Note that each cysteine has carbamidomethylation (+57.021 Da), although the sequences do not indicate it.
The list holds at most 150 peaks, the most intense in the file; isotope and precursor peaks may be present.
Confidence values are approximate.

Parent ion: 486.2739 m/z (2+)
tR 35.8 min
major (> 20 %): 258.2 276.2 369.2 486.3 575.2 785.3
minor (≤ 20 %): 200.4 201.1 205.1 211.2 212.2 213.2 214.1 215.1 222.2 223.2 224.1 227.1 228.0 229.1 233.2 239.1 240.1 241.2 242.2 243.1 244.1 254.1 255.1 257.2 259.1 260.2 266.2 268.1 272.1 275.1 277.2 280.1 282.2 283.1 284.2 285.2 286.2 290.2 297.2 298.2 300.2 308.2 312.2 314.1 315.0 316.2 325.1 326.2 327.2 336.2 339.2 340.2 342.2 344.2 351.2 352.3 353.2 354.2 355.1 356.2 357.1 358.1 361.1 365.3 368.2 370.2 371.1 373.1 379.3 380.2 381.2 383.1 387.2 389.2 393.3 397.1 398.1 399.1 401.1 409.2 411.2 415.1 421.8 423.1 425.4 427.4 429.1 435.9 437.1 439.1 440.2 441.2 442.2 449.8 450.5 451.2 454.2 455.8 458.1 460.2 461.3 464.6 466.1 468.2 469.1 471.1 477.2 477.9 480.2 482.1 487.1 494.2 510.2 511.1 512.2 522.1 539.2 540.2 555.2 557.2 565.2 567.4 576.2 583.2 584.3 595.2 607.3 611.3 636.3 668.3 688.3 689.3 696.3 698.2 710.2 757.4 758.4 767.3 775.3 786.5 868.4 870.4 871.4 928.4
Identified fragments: 575.2 y5 | 276.2 y2 | 397.1 b4 | 460.2 y4 | 215.1 b2 | 389.2 y3 | 688.3 y6 | 583.2 b6 | 757.4 y7 | 576.2 y5+i | 870.4 y8 | 435.9 y8^2 | 284.2 b3 | 512.2 b5 | 696.3 b7 | 494.2 b5-H2O | 461.3 y4+i | 758.4 y7+i | 398.1 b4+i | 557.2 y5-H2O | 871.4 y8+i | 584.3 b6+i | 689.3 y6+i | 266.2 b3-H2O
Suggested sequence: TLS[-18.0106]IDAIEK
How sure: 80%
Other candidates: TLSID[-18.0106]AIEK, probability 5%
Protein: Transketolase (tkt, P45694); Protein positions: 14-22; Neutral mass: 970.533 Da

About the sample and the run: Taxonomy: Bacillus subtilis subsp. subtilis NCIB 3610 = ATCC 6051 = DSM 10. The peptides result from digestion with trypsin. Fragmentation used: HCD. Low-resolution MS/MS; allow 0.5 m/z on fragment masses.